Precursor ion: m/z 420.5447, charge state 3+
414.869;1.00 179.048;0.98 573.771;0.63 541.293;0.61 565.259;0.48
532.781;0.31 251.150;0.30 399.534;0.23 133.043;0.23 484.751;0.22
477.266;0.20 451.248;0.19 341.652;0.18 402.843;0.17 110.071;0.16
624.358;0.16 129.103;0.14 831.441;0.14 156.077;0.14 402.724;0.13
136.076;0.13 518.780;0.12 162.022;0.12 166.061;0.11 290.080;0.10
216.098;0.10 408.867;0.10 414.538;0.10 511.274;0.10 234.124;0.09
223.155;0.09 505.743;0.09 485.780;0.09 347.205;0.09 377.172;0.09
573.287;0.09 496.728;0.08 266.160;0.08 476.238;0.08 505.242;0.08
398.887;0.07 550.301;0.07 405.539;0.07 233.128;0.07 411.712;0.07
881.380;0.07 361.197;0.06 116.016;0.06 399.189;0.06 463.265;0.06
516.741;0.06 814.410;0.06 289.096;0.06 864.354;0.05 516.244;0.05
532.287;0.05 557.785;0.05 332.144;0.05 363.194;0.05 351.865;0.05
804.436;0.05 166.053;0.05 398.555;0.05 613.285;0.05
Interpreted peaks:
110.071	H immonium
133.043	C(cam) immonium
136.076	Y immonium
179.048	y1
223.155	a2
251.150	b2
266.160	int(HK)
289.096	y2-18
290.080	y2-17
347.205	b6^2
414.538	precursor-18^3
414.869	precursor-17^3
477.266	b8^2
496.728	y8-17^2
505.242	y8^2
505.743	y8^2 iso1
532.287	b9-18^2
532.781	b9-17^2
541.293	b9^2
565.259	y9-17^2
573.771	y9^2
864.354	y7-17
881.380	y7
Possible peptides:
1. IHKGEKPYQC[Carbamidomethyl] (very high)
Modified residues: carbamidomethylation on C10; Formula: C55H86N16O16S; Mass error: -0.5 ppm; Share of listed intensity explained: 60%; Bonds covered: 6 of 9; Observed mass: 1258.612 Da

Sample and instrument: Experimental condition: run type: standard. Fragmentation type: HCD. Source: synthetic peptides.